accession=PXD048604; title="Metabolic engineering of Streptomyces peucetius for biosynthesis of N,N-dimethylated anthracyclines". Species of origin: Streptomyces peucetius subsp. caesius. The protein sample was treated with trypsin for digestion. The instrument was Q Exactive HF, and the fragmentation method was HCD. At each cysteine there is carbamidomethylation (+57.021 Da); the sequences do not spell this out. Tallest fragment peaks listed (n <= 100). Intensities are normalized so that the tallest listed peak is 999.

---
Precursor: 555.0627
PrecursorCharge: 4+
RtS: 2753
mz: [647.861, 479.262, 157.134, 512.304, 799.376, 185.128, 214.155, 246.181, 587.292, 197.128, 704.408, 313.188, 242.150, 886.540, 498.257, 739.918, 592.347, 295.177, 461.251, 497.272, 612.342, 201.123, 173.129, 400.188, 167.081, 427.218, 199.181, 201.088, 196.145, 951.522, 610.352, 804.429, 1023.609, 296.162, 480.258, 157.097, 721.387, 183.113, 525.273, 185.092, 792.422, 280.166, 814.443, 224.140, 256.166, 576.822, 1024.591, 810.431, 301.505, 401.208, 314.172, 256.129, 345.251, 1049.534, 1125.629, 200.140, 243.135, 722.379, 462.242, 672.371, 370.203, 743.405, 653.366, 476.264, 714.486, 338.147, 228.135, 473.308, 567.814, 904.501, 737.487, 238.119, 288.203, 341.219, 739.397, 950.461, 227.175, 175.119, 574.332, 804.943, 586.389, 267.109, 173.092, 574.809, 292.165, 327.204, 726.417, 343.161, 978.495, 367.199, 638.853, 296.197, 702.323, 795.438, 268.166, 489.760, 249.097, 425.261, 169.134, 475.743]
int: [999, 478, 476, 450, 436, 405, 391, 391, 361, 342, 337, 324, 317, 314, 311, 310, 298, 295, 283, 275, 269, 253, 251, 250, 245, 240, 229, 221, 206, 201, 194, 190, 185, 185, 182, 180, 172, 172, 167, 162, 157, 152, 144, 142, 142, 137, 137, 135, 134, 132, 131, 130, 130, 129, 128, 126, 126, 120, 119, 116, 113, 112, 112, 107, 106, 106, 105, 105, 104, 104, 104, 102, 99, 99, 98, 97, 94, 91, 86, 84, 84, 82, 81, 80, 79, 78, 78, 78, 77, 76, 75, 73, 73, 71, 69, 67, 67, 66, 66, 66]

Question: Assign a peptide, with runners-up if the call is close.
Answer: QIAPSLEAIAAEHGDKIQVVK
Probability correct: 99%

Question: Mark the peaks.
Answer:
ion	m/z
int(PS-28)	157.097
int(IA-28)	157.134
int(PS-18)	167.081
int(EA-28)	173.092
y3^2+	173.129
int(SL-18)	183.113
int(PS)	185.092
int(IA)	185.128
int(QV-28)	200.140
int(EA)	201.088
int(SL)	201.123
a2	214.155
b2-18	224.140
int(QV)	228.135
int(APS-18)	238.119
b2	242.150
int(LE)	243.135
y2	246.181
int(EH-18)	249.097
int(APS)	256.129
int(AIA)	256.166
int(EH)	267.109
b3-18	295.177
b3-17	296.162
b3	313.188
int(LEA)	314.172
int(QVV)	327.204
int(AEH)	338.147
int(IQV)	341.219
y3	345.251
int(PSLE)	427.218
y4	473.308
b5-18	479.262
b5	497.272
int(PSLEA)	498.257
y9^2+	512.304
y10-18^2+	567.814
y16^3+	574.332
y10^2+	576.822
y5	586.389
b6-18	592.347
b6	610.352
y11^2+	612.342
y12-18^2+	638.853
y12^2+	647.861
y13^2+	704.408
y6	714.486
b7-18	721.387
b7-17	722.379
b7	739.397
y14^2+	739.918
b8-18	792.422
y15-18^2+	795.438
y15^2+	804.429
b8	810.431
y8	886.540
y17^2+	904.501
y9	1023.609

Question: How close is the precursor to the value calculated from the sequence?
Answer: The mass error is +2.3 ppm, as the calculated m/z is 555.0614.

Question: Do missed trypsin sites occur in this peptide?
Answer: 1 altogether: after K16.

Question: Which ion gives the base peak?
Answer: m/z 647.861 = y12^2+; the last 12 residues (AAEHGDKIQVVK), charge 2+.

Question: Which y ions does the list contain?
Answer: y2, y3, y4, y5, y6, y8, y9, y10, y11, y12, y13, y14, y15, y16 and y17.